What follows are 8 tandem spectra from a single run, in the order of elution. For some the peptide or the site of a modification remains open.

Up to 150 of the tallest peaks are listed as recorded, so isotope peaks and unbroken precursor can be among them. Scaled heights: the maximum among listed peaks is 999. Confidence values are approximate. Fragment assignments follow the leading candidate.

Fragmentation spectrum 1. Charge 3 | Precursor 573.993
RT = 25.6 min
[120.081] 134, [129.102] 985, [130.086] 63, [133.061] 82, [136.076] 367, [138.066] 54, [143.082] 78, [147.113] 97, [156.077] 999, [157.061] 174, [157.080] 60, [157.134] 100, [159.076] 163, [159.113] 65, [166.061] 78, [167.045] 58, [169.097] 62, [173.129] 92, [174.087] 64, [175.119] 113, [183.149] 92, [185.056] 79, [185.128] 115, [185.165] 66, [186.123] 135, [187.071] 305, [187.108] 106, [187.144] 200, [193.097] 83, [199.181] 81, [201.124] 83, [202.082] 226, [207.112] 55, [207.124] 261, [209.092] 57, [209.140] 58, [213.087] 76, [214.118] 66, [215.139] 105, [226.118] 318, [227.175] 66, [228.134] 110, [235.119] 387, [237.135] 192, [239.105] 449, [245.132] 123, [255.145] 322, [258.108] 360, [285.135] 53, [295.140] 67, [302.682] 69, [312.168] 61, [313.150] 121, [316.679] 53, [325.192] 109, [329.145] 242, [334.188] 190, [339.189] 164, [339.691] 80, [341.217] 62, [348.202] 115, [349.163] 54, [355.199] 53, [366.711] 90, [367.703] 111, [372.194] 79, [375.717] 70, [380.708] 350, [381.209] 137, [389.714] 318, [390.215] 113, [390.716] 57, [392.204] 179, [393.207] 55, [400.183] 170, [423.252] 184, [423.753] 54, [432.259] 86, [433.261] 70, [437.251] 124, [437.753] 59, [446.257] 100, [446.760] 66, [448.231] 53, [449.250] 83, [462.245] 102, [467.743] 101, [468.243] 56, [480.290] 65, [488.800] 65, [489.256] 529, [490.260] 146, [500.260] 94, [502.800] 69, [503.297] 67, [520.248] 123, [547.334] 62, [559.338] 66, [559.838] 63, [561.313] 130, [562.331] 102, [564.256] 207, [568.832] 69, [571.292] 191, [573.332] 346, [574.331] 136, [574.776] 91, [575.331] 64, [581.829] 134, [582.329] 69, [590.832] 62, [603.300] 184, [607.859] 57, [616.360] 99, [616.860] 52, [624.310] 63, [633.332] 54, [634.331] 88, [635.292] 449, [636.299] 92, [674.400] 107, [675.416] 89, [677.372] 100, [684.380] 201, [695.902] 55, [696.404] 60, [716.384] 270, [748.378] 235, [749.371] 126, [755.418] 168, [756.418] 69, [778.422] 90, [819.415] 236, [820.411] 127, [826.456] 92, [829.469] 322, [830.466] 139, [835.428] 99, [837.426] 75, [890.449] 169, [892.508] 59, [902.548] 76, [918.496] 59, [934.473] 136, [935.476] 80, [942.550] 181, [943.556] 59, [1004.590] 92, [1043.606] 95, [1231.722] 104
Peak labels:
y1-H2O: 138.066
y1: 156.077
y1 13C: 157.080
a2: 174.087
b2-NH3: 185.056
b2: 202.082
b4^2+: 214.118
y2-H2O: 237.135
y4^2+: 245.132
y2: 255.145
b3-H2O: 312.168
b3-NH3: 313.150
PHV internal: 334.188
b6^2+: 339.189
b6^2+ 13C: 339.691
ILN internal: 341.217
PIH internal: 348.202
NPH internal: 349.163
b7-H2O^2+: 380.708
b7-H2O^2+ 13C: 381.209
b7^2+: 389.714
b7^2+ 13C: 390.215
b7^2+ 13C2: 390.716
y3: 392.204
y3 13C: 393.207
b8-H2O^2+: 437.251
b8-H2O^2+ 13C: 437.753
b8^2+: 446.257
b8^2+ 13C: 446.760
NPHV internal: 448.231
PIHT internal: 449.250
LNPH internal: 462.245
y4: 489.256
y4 13C: 490.260
b9^2+: 502.800
b9^2+ 13C: 503.297
b10^2+: 559.338
b10^2+ 13C: 559.838
PIHTI internal: 562.331
y10-H2O^2+: 581.829
y10-H2O^2+ 13C: 582.329
y10^2+: 590.832
y5: 603.300
b11^2+: 616.360
b11^2+ 13C: 616.860
PIHTII internal: 675.416
b6: 677.372
y12^2+: 695.902
y12^2+ 13C: 696.404
y6: 716.384
b7: 778.422
y7: 829.469
y7 13C: 830.466
y8: 942.550
y8 13C: 943.556
b9: 1004.590
y9: 1043.606
b11: 1231.722
Proposed peptide: SNKPIHTIILNPHVH - secure, 99%
Elemental formula: C78H126N24O20 | Backbone bonds with an ion: 13 of 14

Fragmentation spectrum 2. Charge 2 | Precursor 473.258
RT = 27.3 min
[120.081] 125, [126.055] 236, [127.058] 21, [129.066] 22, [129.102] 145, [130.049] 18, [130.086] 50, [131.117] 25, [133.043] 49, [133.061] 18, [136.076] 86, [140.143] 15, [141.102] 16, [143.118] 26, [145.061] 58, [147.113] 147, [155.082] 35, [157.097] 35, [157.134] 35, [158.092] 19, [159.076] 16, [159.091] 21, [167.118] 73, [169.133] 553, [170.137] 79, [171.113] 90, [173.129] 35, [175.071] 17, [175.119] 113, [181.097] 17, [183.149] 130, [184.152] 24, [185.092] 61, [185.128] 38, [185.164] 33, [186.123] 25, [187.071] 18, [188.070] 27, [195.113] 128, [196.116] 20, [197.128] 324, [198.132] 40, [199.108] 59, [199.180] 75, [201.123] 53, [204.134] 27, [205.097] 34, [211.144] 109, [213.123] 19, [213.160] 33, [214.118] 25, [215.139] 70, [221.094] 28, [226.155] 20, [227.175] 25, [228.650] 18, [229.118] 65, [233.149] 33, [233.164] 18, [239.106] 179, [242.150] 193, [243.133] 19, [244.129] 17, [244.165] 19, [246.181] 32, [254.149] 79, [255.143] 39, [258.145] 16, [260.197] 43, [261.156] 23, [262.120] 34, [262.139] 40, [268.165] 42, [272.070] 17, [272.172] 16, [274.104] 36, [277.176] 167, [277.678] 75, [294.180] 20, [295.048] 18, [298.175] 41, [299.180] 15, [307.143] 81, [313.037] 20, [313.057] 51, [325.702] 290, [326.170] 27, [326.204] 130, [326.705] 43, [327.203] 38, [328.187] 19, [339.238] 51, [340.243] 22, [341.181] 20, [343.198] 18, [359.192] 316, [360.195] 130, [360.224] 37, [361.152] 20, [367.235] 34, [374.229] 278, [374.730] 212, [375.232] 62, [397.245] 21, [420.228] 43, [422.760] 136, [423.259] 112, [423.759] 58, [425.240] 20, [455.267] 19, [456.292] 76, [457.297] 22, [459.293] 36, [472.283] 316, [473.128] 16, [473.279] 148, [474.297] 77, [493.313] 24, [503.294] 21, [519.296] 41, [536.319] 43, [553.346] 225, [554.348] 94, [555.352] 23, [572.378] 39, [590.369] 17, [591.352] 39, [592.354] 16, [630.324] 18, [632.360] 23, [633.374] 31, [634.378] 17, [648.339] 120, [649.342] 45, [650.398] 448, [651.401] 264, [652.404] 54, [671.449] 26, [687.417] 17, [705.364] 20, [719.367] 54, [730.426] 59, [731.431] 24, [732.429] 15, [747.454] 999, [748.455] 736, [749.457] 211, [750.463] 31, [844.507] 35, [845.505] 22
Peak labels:
y1-H2O: 129.102
y1-NH3: 130.086
C(cam) immonium: 133.043
y1: 147.113
a2: 171.113
b2-H2O: 181.097
b2: 199.108
b3: 298.175
b3 13C: 299.180
y2: 307.143
y3: 420.228
y4: 519.296
y5-H2O: 630.324
y5: 648.339
y5 13C: 649.342
Proposed peptide: TPVEVLC[Carbamidomethyl]K - probable, 85%
Elemental formula: C41H72N10O13S | Backbone bonds with an ion: 6 of 7

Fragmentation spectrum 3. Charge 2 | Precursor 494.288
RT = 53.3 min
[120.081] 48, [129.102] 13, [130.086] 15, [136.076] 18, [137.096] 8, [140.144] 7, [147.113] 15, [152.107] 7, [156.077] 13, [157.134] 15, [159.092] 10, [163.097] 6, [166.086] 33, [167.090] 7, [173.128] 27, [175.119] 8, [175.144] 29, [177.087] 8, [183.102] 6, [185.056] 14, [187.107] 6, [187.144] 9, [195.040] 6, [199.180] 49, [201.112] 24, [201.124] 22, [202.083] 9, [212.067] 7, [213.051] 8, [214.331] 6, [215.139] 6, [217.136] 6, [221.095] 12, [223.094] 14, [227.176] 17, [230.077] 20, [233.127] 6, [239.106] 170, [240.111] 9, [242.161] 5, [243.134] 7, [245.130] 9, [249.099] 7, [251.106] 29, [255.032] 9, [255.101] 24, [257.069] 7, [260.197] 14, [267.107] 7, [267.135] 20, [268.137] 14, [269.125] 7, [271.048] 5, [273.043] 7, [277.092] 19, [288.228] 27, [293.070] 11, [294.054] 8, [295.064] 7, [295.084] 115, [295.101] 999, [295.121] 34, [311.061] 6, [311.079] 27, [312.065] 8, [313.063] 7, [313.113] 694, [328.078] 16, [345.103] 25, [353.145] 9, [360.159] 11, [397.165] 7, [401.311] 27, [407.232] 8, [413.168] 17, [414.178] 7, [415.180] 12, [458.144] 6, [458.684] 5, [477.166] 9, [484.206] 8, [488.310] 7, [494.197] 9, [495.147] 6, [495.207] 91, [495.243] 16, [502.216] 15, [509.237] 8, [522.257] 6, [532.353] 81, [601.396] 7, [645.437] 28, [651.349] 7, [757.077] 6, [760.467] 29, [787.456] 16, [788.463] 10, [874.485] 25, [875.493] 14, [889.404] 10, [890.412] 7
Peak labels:
y1-H2O: 129.102
y1-NH3: 130.086
y1: 147.113
a2: 173.128
b2: 201.124
y2: 260.197
y4: 488.310
y5: 601.396
y7: 787.456
y7 13C: 788.463
y8: 874.485
y8 13C: 875.493
Proposed peptide: ISGELDILK - favoured, 65%

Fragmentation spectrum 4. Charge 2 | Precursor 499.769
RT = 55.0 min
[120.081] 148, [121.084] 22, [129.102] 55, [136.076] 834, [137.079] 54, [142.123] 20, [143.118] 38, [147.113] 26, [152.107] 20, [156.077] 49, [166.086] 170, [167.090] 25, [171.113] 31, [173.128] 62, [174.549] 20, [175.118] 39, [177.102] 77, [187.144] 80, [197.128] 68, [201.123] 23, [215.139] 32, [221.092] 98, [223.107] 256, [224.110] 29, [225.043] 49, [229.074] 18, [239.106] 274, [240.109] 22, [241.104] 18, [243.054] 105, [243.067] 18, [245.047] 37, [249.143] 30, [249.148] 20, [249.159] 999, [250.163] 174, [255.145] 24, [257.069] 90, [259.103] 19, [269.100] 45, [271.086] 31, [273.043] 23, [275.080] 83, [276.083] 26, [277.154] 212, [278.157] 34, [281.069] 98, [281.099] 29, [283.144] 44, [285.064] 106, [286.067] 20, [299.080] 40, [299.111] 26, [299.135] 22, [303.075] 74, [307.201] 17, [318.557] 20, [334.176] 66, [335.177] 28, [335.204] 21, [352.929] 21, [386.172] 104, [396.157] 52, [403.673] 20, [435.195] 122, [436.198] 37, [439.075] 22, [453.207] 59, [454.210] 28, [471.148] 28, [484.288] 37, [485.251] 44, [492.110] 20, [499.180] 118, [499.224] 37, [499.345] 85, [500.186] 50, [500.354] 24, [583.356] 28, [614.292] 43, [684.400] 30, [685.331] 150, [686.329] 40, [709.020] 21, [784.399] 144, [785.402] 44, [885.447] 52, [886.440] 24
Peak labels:
F immonium: 120.081
F immonium 13C: 121.084
Y immonium: 136.076
Y immonium 13C: 137.079
y1: 175.118
a2: 187.144
b2-H2O: 197.128
b2: 215.139
y4-NH3^2+: 299.135
y3: 485.251
y4: 614.292
y5: 685.331
y5 13C: 686.329
y6: 784.399
y6 13C: 785.402
y7: 885.447
Proposed peptide: LTVAEYFR - probable, 90%
Elemental formula: C47H71N11O13 | Backbone bonds with an ion: 6 of 7

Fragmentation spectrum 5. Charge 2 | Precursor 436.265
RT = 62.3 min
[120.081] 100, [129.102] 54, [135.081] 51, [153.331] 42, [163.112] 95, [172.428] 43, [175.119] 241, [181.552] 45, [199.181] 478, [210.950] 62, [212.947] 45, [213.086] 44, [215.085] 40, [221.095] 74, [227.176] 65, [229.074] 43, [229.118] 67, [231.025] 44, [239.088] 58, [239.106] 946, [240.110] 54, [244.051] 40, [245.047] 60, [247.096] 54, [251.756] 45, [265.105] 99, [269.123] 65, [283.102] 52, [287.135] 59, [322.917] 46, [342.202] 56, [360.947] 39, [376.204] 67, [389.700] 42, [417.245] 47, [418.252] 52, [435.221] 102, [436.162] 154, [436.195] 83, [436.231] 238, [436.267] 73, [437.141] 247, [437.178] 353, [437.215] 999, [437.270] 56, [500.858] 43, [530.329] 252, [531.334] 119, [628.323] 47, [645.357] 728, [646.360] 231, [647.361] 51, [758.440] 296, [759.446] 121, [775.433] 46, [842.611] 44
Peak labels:
y1: 175.119
a2: 199.181
b2: 227.176
LD internal: 229.118
y2-NH3: 287.135
b3: 342.202
y3: 417.245
p^2+: 436.267
y4: 530.329
y4 13C: 531.334
y5: 645.357
y5 13C: 646.360
y5 13C2: 647.361
y6: 758.440
y6 13C: 759.446
Proposed peptide: LLDLLER - secure, 99%
Elemental formula: C39H70N10O12 | Backbone bonds with an ion: 5 of 6

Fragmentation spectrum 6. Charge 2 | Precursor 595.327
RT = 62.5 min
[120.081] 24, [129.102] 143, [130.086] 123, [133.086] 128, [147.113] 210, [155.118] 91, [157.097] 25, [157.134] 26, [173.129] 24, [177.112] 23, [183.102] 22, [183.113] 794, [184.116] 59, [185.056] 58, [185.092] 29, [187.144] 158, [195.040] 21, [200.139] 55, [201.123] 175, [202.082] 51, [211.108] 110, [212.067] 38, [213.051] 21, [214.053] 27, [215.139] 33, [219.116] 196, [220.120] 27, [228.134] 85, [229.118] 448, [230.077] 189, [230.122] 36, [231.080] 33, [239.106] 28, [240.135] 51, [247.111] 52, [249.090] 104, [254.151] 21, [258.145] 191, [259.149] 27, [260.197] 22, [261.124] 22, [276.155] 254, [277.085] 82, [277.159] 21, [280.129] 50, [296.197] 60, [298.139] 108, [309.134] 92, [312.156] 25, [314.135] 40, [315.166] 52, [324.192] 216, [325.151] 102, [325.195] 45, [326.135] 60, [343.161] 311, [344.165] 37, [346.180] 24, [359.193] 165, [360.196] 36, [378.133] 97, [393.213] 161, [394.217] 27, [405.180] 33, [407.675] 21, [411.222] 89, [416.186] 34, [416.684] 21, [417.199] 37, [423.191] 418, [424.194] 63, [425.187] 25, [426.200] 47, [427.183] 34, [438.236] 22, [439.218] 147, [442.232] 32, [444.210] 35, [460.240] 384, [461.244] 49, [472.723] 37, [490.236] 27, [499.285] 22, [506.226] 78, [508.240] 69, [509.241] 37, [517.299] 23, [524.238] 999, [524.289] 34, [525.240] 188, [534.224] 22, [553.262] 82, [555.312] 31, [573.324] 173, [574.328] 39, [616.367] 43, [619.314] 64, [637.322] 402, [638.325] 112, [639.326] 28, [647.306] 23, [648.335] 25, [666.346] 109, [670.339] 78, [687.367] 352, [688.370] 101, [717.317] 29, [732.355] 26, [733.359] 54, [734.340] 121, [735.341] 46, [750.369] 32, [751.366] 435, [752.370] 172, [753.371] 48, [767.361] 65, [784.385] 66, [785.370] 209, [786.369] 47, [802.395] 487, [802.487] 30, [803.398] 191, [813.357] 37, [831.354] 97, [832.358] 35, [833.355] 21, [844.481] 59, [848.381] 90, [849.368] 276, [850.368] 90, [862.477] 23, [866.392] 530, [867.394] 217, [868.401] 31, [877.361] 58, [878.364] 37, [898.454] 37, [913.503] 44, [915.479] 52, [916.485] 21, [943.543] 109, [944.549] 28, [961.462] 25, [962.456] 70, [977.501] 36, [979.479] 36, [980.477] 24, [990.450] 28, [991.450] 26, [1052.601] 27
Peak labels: none
Proposed peptide: unassigned

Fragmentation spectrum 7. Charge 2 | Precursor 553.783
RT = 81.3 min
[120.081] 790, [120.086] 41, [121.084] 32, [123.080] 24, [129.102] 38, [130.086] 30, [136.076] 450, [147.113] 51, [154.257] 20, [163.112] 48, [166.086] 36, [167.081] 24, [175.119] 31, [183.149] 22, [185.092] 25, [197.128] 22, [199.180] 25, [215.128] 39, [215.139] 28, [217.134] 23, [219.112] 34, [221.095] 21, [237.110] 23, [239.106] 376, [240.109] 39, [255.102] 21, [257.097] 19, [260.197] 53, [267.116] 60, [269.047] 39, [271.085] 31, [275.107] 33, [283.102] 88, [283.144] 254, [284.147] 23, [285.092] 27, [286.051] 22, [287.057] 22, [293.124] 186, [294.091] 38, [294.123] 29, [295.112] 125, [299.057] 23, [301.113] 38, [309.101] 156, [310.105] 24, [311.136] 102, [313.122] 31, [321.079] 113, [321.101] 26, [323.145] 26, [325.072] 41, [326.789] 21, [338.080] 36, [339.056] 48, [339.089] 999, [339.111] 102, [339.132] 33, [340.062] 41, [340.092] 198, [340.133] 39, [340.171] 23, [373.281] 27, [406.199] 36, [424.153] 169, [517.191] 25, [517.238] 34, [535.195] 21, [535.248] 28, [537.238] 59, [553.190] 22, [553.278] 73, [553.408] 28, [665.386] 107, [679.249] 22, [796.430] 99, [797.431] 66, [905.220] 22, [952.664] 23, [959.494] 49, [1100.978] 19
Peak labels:
F immonium: 120.081
F immonium 13C: 121.084
y1-H2O: 129.102
y1-NH3: 130.086
Y immonium: 136.076
y1: 147.113
y2: 260.197
a2: 283.144
a2 13C: 284.147
b2: 311.136
y3: 373.281
YEL internal: 406.199
MYE internal: 424.153
MYEL internal: 537.238
y5: 665.386
y6: 796.430
y6 13C: 797.431
y7: 959.494
Proposed peptide: FYMYELLK - uncertain, 40% or FYMYEILK - uncertain, 40%

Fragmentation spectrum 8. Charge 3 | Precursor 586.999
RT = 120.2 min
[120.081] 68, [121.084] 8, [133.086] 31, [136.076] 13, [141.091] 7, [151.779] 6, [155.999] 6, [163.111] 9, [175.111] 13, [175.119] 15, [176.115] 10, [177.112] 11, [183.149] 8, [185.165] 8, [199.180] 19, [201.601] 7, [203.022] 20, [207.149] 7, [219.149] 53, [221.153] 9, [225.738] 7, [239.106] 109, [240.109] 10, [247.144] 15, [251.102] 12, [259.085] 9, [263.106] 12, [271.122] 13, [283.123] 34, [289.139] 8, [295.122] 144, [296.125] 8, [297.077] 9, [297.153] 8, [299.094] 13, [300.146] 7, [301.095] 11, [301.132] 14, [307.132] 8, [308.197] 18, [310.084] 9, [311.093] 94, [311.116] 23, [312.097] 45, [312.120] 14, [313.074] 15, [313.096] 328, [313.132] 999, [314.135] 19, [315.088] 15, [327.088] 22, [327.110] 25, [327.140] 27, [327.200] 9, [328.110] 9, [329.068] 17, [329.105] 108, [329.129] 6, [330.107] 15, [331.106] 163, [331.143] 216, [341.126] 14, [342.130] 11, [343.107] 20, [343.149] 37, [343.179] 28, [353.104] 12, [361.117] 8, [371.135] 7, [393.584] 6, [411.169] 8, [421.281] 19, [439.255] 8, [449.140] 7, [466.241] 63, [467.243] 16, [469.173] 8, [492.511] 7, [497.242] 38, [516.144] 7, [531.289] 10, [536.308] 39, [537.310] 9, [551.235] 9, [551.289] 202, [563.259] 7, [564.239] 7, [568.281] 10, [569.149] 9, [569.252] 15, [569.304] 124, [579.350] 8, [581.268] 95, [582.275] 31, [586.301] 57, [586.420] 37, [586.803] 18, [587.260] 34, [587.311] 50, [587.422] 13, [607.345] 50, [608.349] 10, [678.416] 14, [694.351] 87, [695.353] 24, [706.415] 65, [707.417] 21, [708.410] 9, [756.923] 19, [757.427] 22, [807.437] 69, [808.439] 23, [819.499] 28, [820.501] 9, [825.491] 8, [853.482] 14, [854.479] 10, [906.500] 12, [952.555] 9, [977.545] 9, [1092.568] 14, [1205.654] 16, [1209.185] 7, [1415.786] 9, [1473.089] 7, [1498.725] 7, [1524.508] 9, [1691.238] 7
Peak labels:
F immonium: 120.081
F immonium 13C: 121.084
Y immonium: 136.076
y1: 175.119
a2: 219.149
b2: 247.144
y3: 466.241
y3 13C: 467.243
y4-H2O: 563.259
y4-NH3: 564.239
y4: 581.268
y4 13C: 582.275
y5: 694.351
y5 13C: 695.353
y13^2+: 756.923
y13^2+ 13C: 757.427
y6: 807.437
y6 13C: 808.439
a8: 825.491
b8: 853.482
b8 13C: 854.479
y7: 906.500
b9: 952.555
y8: 977.545
y9: 1092.568
y10: 1205.654
y12: 1415.786
Proposed peptide: FVPPLLDAVLIDYQR - probable, 90%
Elemental formula: C84H131N19O22 | Backbone bonds with an ion: 11 of 14

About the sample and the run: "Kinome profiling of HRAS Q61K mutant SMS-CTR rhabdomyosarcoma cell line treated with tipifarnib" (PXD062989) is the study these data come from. Derived from Homo sapiens. Sample conditions: strain: SMS-CTR; material: rhabdomyosarcoma cell line; genotype: HRAS Q61K mutant; extract: multiplexed kinase inhibitor bead enrichment. The protein sample was treated with trypsin for digestion. The instrument in this experiment was Q Exactive HF; ions were fragmented by HCD.